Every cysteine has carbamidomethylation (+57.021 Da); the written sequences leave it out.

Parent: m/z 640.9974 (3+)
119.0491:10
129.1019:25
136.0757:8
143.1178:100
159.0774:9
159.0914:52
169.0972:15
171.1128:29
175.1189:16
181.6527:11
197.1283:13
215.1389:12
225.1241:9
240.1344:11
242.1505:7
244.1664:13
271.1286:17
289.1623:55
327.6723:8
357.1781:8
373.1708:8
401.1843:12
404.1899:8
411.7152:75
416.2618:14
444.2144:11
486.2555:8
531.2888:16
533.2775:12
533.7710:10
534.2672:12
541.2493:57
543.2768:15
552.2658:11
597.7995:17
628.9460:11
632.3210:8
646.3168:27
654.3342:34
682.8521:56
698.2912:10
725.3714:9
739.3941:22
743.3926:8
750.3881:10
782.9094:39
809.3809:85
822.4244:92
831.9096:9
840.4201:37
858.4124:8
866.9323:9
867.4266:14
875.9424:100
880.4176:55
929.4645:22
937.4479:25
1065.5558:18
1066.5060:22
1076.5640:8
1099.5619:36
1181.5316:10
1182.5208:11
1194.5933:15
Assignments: 143.12 (a2) | 875.94 (y16^2) | 822.42 (y7) | 411.72 (y7^2) | 541.25 (y4) | 682.85 (y12^2) | 289.16 (y2) | 782.91 (y14^2) | 840.42 (y15^2) | 1099.56 (b11) | 654.33 (y5) | 171.11 (b2) | 937.45 (y8) | 739.39 (y13^2) | 1065.56 (y9) | 271.13 (y4^2) | 597.80 (y10^2) | 175.12 (y1) | 1194.59 (y10) | 169.10 (internal-PA) | 867.43 (y16-NH3^2) | 533.28 (y9^2) | 534.27 (internal-PAIHD) | 444.21 (b5) | 725.37 (y6) | 866.93 (y16-H2O^2) | 831.91 (y15-NH3^2) | 373.17 (internal-EKD) | 404.19 (y3) | 486.26 (internal-LEKD) | 327.67 (y5^2) | 357.18 (b4) | 242.15 (b3)
Proposed peptide: GIADSLGLEKDPAIHDNR (almost certain)
Modified residues: none
Monoisotopic mass: 1919.9701 Da
Error: +0.1 ppm
Matched intensity: 64%
Protein: Lysine--tRNA ligase 1 (lysS1, P9WFU9)
Residues: 347-364
Organism: Mycobacterium tuberculosis
Neutral mass: 1919.970 Da
Likely interfering peptide: VDWAYDDAVAR/2 at m/z 640.80, with 401.18 (b3) | 416.26 (y4) | 531.29 (y5) | 646.32 (y6) | 809.38 (y7) | 880.42 (y8) | 1066.51 (y9) | 1181.53 (y10)

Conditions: Biological source: Mycobacterium tuberculosis H37Rv. Proteins were cut into peptides with trypsin. The mass spectrometer used for acquisition was Orbitrap Eclipse.